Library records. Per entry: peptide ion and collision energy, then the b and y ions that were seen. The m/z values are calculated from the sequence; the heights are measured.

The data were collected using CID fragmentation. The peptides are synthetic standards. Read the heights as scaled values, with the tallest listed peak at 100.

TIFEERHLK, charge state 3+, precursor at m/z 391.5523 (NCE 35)
215.1390; 33.3 (b2)
341.7034; 15.6 (y5^2)
406.2247; 6.7 (y6^2)
479.7589; 100.0 (y7^2)
513.7720; 2.2 (b8^2)
536.3009; 15.6 (y8^2)

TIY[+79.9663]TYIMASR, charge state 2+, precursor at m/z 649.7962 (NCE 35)
215.1390; 11.0 (b2)
262.1510; 8.0 (y2)
333.1881; 19.0 (y3)
458.1687; 22.0 (b3)
464.2286; 55.0 (y4)
542.7303; 2.0 (y8^2)
559.2164; 9.0 (b4)
577.3126; 27.0 (y5)
599.2723; 9.0 (y9^2)
722.2797; 9.0 (b5)
740.3760; 17.0 (y6)
835.3638; 11.0 (b6)
841.4236; 27.0 (y7)
966.4042; 3.0 (b7)
1037.4414; 3.0 (b8)
1084.4534; 100.0 (y8)

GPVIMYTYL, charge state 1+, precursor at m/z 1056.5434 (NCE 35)
396.2129; 1.4 (y3)
498.2745; 8.6 (b5)
559.2762; 2.9 (y4)
661.3378; 35.7 (b6)
690.3167; 7.1 (y5)
762.3855; 35.7 (b7)
803.4008; 7.1 (y6)
925.4488; 100.0 (b8)

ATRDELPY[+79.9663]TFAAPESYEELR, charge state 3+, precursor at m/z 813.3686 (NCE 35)
288.2030; 2.0 (y2)
417.2456; 2.0 (y3)
511.7431; 66.0 (y8^2)
546.2882; 5.0 (y4)
547.2617; 13.0 (y9^2)
564.2421; 4.0 (b9^2)
573.2627; 1.0 (b5)
582.7802; 2.0 (y10^2)
637.7763; 9.0 (b10^2)
656.3144; 2.0 (y11^2)
673.2949; 41.0 (b11^2)
686.3468; 11.0 (b6)
706.8383; 2.0 (y12^2)
708.8134; 85.0 (b12^2)
709.3515; 45.0 (y5)
757.3398; 4.0 (b13^2)
796.3835; 15.0 (y6)
865.3771; 3.0 (b15^2)
876.8795; 8.0 (y14^2)
925.4261; 5.0 (y7)
933.4215; 1.0 (y15^2)
946.9088; 3.0 (b16^2)
1011.4301; 4.0 (b17^2)
1022.4789; 100.0 (y8)
1026.4292; 2.0 (b8)
1075.9513; 4.0 (b18^2)
1093.5160; 21.0 (y9)
1127.4769; 3.0 (b9)
1132.4934; 6.0 (b19^2)
1164.5531; 10.0 (y10)
1274.5453; 3.0 (b10)
1311.6216; 1.0 (y11)
1345.5824; 7.0 (b11)
1416.6195; 24.0 (b12)

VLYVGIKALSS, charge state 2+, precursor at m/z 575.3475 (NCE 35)
193.0819; 13.0 (y2)
213.1598; 16.0 (b2)
376.2231; 35.0 (b3)
377.2031; 9.0 (y4)
387.2496; 2.0 (b7^2)
422.7682; 2.0 (b8^2)
469.2713; 25.0 (y9^2)
475.2915; 36.0 (b4)
479.3102; 7.0 (b9^2)
505.2980; 36.0 (y5)
522.8262; 35.0 (b10^2)
525.8134; 5.0 (y10^2)
532.3130; 22.0 (b5)
618.3821; 23.0 (y6)
645.3970; 33.0 (b6)
675.4036; 100.0 (y7)
773.4920; 6.0 (b7)
774.4720; 44.0 (y8)
844.5291; 8.0 (b8)
937.5353; 66.0 (y9)
957.6132; 67.0 (b9)
1044.6451; 9.0 (b10)

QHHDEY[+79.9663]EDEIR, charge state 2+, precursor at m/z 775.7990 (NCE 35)
266.1248; 14.0 (b2)
288.2030; 51.0 (y2)
331.1612; 4.0 (y5^2)
403.1837; 3.0 (b3)
417.2456; 49.0 (y3)
445.6451; 2.0 (b6^2)
517.1973; 2.0 (y7^2)
518.2106; 7.0 (b4)
532.2725; 17.0 (y4)
574.7108; 3.0 (y8^2)
632.2011; 11.0 (b9^2)
643.2402; 100.0 (y9^2)
647.2532; 3.0 (b5)
661.3151; 15.0 (y5)
688.7432; 13.0 (b10^2)
711.7697; 24.0 (y10^2)
904.3448; 25.0 (y6)
1019.3254; 4.0 (b7)
1033.3875; 16.0 (y7)
1134.3524; 9.0 (b8)
1148.4143; 39.0 (y8)
1263.3950; 3.0 (b9)
1285.4733; 65.0 (y9)
1376.4791; 11.0 (b10)
1422.5321; 2.0 (y10)

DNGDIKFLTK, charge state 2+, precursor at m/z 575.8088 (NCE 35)
230.0771; 8.0 (b2)
248.1605; 37.0 (y2)
361.2445; 19.0 (y3)
375.2496; 5.0 (y6^2)
402.1255; 3.0 (b4)
432.7631; 50.0 (y7^2)
452.2322; 2.0 (b8^2)
461.2738; 9.0 (y8^2)
502.7560; 1.0 (b9^2)
508.3130; 100.0 (y4)
515.2096; 1.0 (b5)
518.2953; 61.0 (y9^2)
636.4079; 2.0 (y5)
643.3046; 40.0 (b6)
749.4920; 6.0 (y6)
790.3730; 11.0 (b7)
864.5189; 11.0 (y7)
903.4570; 36.0 (b8)
1004.5048; 25.0 (b9)

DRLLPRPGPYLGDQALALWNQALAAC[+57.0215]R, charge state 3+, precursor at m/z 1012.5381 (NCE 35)
376.2323; 1.0 (b6^2)
385.2194; 2.0 (b3)
395.2054; 1.0 (y7^2)
406.1867; 2.0 (y3)
477.2238; 4.0 (y4)
498.3035; 4.0 (b4)
583.3275; 2.0 (b10^2)
590.3079; 3.0 (y5)
595.3562; 2.0 (b5)
601.8086; 1.0 (y10^2)
637.3271; 2.0 (y11^2)
639.8695; 2.0 (b11^2)
661.3450; 4.0 (y6)
668.3802; 19.0 (b12^2)
725.8937; 57.0 (b13^2)
751.4573; 4.0 (b6)
789.4036; 6.0 (y7)
789.9230; 4.0 (b14^2)
793.4170; 1.0 (y14^2)
825.4415; 6.0 (b15^2)
848.5101; 4.0 (b7)
850.9305; 2.0 (y15^2)
879.4412; 2.0 (y16^2)
881.9836; 6.0 (b16^2)
903.4465; 15.0 (y8)
905.5316; 4.0 (b8)
917.5021; 6.0 (b17^2)
935.9833; 3.0 (y17^2)
974.0442; 100.0 (b18^2)
1066.0413; 2.0 (y19^2)
1067.0839; 5.0 (b19^2)
1089.5259; 13.0 (y9)
1094.5520; 1.0 (y20^2)
1124.1053; 4.0 (b20^2)
1143.0784; 7.0 (y21^2)
1165.6477; 2.0 (b10)
1188.1345; 3.0 (b21^2)
1202.6099; 11.0 (y10)
1221.1290; 2.0 (y22^2)
1223.6531; 6.0 (b22^2)
1269.6554; 9.0 (y23^2)
1273.6470; 10.0 (y11)
1280.1952; 4.0 (b23^2)
1315.7137; 8.0 (b24^2)
1351.2323; 2.0 (b25^2)
1382.7394; 14.0 (y25^2)
1386.7311; 10.0 (y12)
1431.2476; 2.0 (b26^2)
1450.7802; 2.0 (b13)
1457.7682; 3.0 (y13)
1585.8268; 42.0 (y14)
1649.8759; 1.0 (b15)
1700.8538; 1.0 (y15)
1757.8751; 2.0 (y16)